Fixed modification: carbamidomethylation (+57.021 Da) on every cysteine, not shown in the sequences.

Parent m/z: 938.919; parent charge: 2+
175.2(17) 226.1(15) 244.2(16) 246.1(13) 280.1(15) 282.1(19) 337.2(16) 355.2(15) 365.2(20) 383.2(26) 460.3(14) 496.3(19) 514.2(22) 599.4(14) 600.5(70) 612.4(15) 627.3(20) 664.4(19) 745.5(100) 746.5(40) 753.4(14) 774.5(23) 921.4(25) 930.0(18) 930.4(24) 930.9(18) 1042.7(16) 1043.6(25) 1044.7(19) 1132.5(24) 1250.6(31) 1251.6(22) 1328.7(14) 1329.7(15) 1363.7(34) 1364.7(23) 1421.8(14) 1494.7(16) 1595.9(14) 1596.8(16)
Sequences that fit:
#1 GSHTMLCTEDPCSRLI [90%]
Modifications: only the fixed ones | Cleavages seen: 5 of 15 | Protein: Desmoglein-3 (DSG3, P32926) | Taxon: Homo sapiens | Order taken from the database: G1-H3, C7-D10, P11-I16
Explained peaks:
  282.1 b3
  355.2 a4
  365.2 b4-H2O
  383.2 b4
  496.3 b5-H2O
  514.2 b5
  599.4 a6
  627.3 b6
  745.5 y6
  746.5 y6 isotope
  930.0 precursor-H2O++
  1132.5 b10
  1250.6 y10
  1251.6 y10 isotope
  1363.7 y11
  1364.7 y11 isotope
  1494.7 y12
  1595.9 y13
  1596.8 y13 isotope

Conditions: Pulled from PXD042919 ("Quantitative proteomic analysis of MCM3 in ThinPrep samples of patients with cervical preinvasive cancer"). The sample originates from Homo sapiens. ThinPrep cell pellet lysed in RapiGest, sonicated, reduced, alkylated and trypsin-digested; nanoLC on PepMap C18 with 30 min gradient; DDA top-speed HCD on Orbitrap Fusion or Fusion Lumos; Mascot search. Conditions of this sample: material: cervical cytology cells (ThinPrep liquid-based sample); method: Orbitrap Fusion, DDA. The digest was prepared with trypsin. The fragment scans are low resolution (about ±0.5 m/z).